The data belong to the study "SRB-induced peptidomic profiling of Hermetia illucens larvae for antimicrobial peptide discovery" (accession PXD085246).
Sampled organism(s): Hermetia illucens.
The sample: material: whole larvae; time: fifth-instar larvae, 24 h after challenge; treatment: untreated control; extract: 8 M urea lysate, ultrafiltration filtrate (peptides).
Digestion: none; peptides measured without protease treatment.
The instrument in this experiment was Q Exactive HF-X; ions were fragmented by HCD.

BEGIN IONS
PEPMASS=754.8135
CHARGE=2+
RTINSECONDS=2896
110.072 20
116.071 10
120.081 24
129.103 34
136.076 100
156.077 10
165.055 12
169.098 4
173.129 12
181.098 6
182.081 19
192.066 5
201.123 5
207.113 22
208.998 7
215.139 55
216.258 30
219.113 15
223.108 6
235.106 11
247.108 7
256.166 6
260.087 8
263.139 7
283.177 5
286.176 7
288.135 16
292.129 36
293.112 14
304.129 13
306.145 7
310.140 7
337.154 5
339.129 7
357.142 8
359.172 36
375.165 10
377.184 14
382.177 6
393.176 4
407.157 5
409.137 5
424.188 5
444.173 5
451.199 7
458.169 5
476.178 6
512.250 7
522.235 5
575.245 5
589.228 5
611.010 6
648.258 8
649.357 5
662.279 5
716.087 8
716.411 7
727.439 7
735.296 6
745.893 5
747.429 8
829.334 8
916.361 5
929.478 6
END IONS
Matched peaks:
182.081	y1
310.140	y2
829.334	y7
916.361	y8
235.106	b2
292.129	b3
293.112	y2-NH3
476.178	b5-H2O
575.245	b6-H2O
662.279	b7-H2O
207.113	a2
260.087	int(GSD)
357.142	int(SPDG)
407.157	int(FGSD)
648.258	int(PDGSYQ)
120.081	Imm-F
136.076	Imm-Y
Potential peptides:
1. SFGSDVSPDGSYQY (confidence 0.90)
Molecular formula: C66H89N15O26
Monoisotopic mass: 1507.6103 Da
Backbone bonds with an ion: 6 of 13
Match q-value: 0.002
From protein: Pupal cuticle protein Edg-78E (HERILL_LOCUS13158, A0A7R8V0P3)
Position in protein: 33-46
Organism: Hermetia illucens
Precursor neutral mass: 1507.612 Da
Residues the ladder does not order: S1-F2, S4-V6, P8-Y12